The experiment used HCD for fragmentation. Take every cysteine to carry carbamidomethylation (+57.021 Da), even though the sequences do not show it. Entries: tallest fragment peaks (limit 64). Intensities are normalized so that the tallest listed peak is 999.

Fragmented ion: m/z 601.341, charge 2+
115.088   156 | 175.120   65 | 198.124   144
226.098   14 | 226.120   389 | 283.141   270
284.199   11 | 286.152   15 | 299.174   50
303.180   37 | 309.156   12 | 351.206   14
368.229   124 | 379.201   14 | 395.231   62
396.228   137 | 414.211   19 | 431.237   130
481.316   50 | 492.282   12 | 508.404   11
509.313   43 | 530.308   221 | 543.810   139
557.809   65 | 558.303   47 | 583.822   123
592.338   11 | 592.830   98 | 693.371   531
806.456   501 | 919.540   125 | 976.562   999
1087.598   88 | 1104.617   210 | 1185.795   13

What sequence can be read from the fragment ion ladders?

Precursor (2+) at m/z 601.341: neutral mass 1200.667 Da.

For the y series, read from the C-terminus and start from water plus a proton (19.018):
y1 175.120: +156.102 = R
y2 303.180: +128.060 = Q
y3 431.237: +128.057 = Q
y4 530.308: +99.071 = V
y5 693.371: +163.063 = Y
y6 806.456: +113.085 = L/I
y7 919.540: +113.084 = L/I
y8 976.562: +57.022 = G
y9 1104.617: +128.055 = Q
Spacing between the final y ion and MH+: 97.06 = P

b series from the N-terminal end, starting value H+ (1.007):
b2 226.120: +225.113 = a gap that could be P + Q
b3 283.141: +57.021 = G
b4 396.228: +113.087 = L/I
b5 509.313: +113.085 = L/I

The match is PQGLLYVQQR (calculated mass 1200.662 Da). The ladders do not distinguish L from I.

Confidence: almost certain
Fragment assignments: 976.562 (y(8)); 693.371 (y(5)); 806.456 (y(6)); 226.120 (b(2)); 283.141 (b(3)); 530.308 (y(4)); 1104.617 (y(9)); 198.124 (a(2)); 396.228 (b(4)); 431.237 (y(3)); 919.540 (y(7)); 368.229 (a(4)); 592.830 (p-NH3^2); 1087.598 (y(9)-NH3); 175.120 (y(1)); 481.316 (a(5)); 299.174 (QGL internal); 509.313 (b(5)); 303.180 (y(2)); 414.211 (y(3)-NH3); 286.152 (y(2)-NH3); 379.201 (b(4)-NH3); 492.282 (b(5)-NH3); 284.199 (GLL internal); 592.338 (p-H2O^2)